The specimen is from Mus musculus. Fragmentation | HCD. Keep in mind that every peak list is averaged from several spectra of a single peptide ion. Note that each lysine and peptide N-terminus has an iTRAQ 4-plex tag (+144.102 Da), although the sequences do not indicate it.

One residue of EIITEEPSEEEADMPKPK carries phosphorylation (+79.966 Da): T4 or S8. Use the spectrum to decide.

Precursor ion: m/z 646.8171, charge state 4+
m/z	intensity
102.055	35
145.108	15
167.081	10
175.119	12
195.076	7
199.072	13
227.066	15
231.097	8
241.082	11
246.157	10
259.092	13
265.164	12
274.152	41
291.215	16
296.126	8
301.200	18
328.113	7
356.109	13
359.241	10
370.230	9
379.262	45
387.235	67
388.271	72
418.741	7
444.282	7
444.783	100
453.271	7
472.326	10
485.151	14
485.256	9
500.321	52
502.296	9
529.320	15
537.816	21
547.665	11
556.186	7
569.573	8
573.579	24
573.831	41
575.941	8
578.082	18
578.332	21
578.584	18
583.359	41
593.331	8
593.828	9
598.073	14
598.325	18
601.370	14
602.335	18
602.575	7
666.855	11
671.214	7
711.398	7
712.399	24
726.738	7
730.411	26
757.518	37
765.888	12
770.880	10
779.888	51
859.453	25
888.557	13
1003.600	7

The peptide is EIITEEPS(ph)EEEADMPKPK; the site is S8. Evidence: b4 at 601.370, b5 at 730.411 and b6 at 859.453. Fits S8. Does not fit T4.

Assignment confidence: very strong
Annotated peaks:
* 102.055 = E immonium
* 145.108 = whole tag
* 231.097 = internal-TE
* 241.082 = internal-EE-H2O
* 246.157 = a1
* 259.092 = internal-EE
* 274.152 = b1
* 291.215 = y1
* 359.241 = a2
* 379.262 = y4^2
* 387.235 = b2
* 388.271 = y2
* 444.783 = y5^2
* 472.326 = a3
* 500.321 = b3
* 502.296 = y6^2
* 537.816 = y7^2
* 575.941 = y12^3
* 583.359 = b4-H2O
* 593.331 = y8-H2O^2
* 593.828 = y8-NH3^2
* 601.370 = b4
* 602.335 = y8^2
* 666.855 = y9^2
* 712.399 = b5-H2O
* 730.411 = b5
* 757.518 = y4
* 765.888 = y11-H3PO4^2
* 859.453 = b6
* 888.557 = y5